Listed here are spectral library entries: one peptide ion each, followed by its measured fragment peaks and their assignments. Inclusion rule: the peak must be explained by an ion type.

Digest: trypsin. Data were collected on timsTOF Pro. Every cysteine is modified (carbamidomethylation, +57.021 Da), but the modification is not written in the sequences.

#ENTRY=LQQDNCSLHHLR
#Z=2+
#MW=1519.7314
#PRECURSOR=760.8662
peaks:
425.257; 93.6 (y3) | 485.234; 80.7 (b4)
545.283; 35.2 (y4-NH3) | 617.282; 38.6 (b10 2+)
631.778; 67.9 (y10-NH3 2+) | 640.299; 52.2 (y10 2+)
640.798; 63.9 (y10 2+ M+1) | 675.399; 42.1 (y5)
695.822; 35.9 (y11-NH3 2+) | 742.264; 41.6 (b6-NH3)
752.352; 42.8 (p-NH3 2+) | 922.461; 42.6 (y7)
1036.499; 36.9 (y8) | 1079.443; 41.8 (b9-NH3)
1151.525; 100.0 (y9) | 1279.586; 40.6 (y10)
END
Match confidence: confident, 99%

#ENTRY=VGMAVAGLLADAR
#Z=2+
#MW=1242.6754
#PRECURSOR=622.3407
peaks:
331.177; 10.4 (a4) | 344.156; 3.4 (y3-NH3)
355.227; 12.0 (internal AGLL) | 359.172; 9.9 (b4)
414.216; 3.3 (y4-H2O) | 528.261; 5.5 (y5-NH3)
545.300; 22.0 (y5) | 613.831; 2.9 (p-NH3 2+)
658.380; 13.5 (y6) | 699.374; 3.3 (b8)
715.398; 67.1 (y7) | 786.438; 100.0 (y8)
885.504; 35.4 (y9) | 956.549; 29.8 (y10)
1087.572; 4.7 (y11) | 1144.602; 7.2 (y12)
END
Match confidence: confident, 99%

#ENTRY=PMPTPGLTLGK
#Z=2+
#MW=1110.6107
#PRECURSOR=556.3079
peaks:
229.100; 5.3 (b2) | 369.205; 4.6 (internal TPGL)
393.739; 5.4 (y8 2+) | 418.259; 19.7 (y4)
482.292; 5.2 (internal PGLTL) | 513.326; 7.6 (y5-H2O)
588.361; 10.0 (y6) | 667.396; 4.5 (y7-H2O)
668.392; 4.5 (y7-NH3) | 685.415; 100.0 (y7)
786.460; 41.9 (y8) | 795.413; 3.5 (b8)
865.506; 6.8 (y9-H2O) | 866.494; 5.8 (y9-NH3)
883.515; 58.6 (y9) | 997.550; 3.6 (y10-NH3)
1014.545; 5.4 (y10)
END
Match confidence: confident, 99%

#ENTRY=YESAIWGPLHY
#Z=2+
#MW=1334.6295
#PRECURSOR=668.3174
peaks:
265.114; 10.5 (a2) | 293.114; 7.0 (b2)
380.145; 14.1 (b3) | 433.164; 27.6 (b4-H2O)
451.175; 20.4 (b4) | 529.269; 19.6 (y4)
586.290; 62.2 (y5) | 772.368; 100.0 (y6)
885.453; 37.7 (y7) | 956.481; 15.2 (y8)
1043.523; 58.5 (y9) | 1172.557; 7.6 (y10)
END
Match confidence: confident, 99%